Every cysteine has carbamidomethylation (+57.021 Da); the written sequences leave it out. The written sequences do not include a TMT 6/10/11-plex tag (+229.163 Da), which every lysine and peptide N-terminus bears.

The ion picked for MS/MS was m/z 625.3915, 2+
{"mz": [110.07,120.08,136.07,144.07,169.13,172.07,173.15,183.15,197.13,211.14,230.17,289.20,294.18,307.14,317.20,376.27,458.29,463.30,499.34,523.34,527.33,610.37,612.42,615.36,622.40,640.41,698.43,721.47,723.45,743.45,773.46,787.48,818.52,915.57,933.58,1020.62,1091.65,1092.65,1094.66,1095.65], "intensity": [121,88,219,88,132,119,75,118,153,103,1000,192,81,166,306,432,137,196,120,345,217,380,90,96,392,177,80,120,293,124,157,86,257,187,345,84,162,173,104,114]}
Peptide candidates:
1. SPIIFSK (confidence 0.99)
Modifications: only the fixed ones
Monoisotopic mass: 1248.7848 Da
Precursor error: -13.0 ppm
Matched intensity: 65%
Bonds covered: 5 of 6
Labelled peaks: intact tag 230.17, y1 376.27, b4-H2O 622.40, y3 610.37, y6 933.58, b1 317.20, y4 723.45, y5-H2O 818.52, b3 527.33, y2 463.30, a1 289.20, y6-H2O 915.57, b4 640.41, y6-H2O 2+ 458.29, a3 499.34, int(PI-CO) 183.15, int(PI) 211.14, a4 612.42, immonium F 120.08, b5 787.48

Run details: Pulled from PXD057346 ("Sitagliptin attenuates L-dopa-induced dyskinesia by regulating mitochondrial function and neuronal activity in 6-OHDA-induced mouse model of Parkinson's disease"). Organism(s): Mus musculus. Conditions of this sample: run type: fraction series; material: striatum; mixed conditions: vehicle + L-dopa and sitagliptin + L-dopa; fraction: fraction 01. Proteolysis: trypsin. Instrument: Orbitrap Exploris 240; fragmentation: HCD.